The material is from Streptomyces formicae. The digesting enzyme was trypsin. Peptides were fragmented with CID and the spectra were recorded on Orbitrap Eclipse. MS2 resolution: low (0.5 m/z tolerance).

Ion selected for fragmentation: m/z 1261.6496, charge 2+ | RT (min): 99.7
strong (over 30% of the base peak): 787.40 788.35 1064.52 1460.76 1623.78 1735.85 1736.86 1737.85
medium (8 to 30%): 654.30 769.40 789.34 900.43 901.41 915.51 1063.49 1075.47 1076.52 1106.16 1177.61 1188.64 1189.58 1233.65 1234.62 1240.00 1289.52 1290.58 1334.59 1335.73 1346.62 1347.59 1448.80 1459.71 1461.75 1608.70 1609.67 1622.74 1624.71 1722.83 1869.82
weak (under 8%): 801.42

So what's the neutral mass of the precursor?
2521.285 Da, obtained as 2 × (m/z − 1.00728).

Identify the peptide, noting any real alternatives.
[+304.2071]-TTFFNC[+57.0215]LTGLYIPTEGEVR
Probability correct: 99%

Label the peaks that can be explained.
787.40 [y7], 900.43 [y8], 1063.49 [y9], 1233.65 [y11], 1334.59 [y12], 654.30 [b3], 801.42 [b4], 915.51 [b5], 1075.47 [b6], 1188.64 [b7], 1289.52 [b8], 1346.62 [b9], 1459.71 [b10], 1622.74 [b11], 1735.85 [b12], 769.40 [y7-H2O], 901.41 [y8 13C], 1347.59 [b9 13C]

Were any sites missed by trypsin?
There are none.

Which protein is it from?
Branched-chain amino acid transport ATP-binding protein LivG (KY5_1967, A0A291Q666), residues 60 to 78.